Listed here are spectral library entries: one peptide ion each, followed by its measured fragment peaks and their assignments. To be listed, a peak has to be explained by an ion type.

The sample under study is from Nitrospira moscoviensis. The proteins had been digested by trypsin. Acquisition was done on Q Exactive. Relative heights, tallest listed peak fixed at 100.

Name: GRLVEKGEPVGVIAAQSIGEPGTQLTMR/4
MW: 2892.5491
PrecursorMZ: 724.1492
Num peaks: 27
200.104 6 int. AQ
201.124 9 int. SI
216.098 6 int. QS
254.150 7 int. PVG
258.146 9 int. EK
353.222 9 int. PVGV
384.189 5 int. PGTQ
407.211 6 y3
426.284 6 b4
443.236 8 y8-H2O++
452.241 25 y8++
520.294 9 y4
555.328 11 b5
611.354 14 b12++
648.349 6 y5
667.895 14 b13++
703.416 15 b14++
749.395 7 y6
802.958 6 b16++
806.423 18 y7
837.470 7 b17-H2O++
846.474 5 b17++
869.487 13 b8
885.464 5 y8-H2O
886.453 6 y8-NH3
903.473 100 y8
1089.540 42 y10
Probability: 99%

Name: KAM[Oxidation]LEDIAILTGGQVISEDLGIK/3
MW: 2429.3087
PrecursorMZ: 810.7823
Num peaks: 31
185.129 8 int. IA
186.088 14 int. GQ
187.145 8 int. LT-CO
197.130 11 int. LT-H2O
201.124 15 int. IS
215.140 23 int. LT
216.099 10 int. TGG
229.119 9 int. DI
243.109 21 int. GGQ
260.197 10 y2
317.219 28 y3
332.110 8 int. SED
344.155 18 b6-NH3++
430.303 33 y4
444.730 12 b8++
545.333 20 y5
608.339 9 b11++
674.373 13 y6
704.325 15 b6
761.406 65 y7
817.414 28 b7
824.453 16 b8-CH4SO
874.490 72 y8
888.451 100 b8
937.538 17 b9-CH4SO
973.558 34 y9
1001.536 77 b9
1114.620 17 b10
1158.639 11 y11
1215.660 29 b11
1316.710 21 y13
Probability: 99%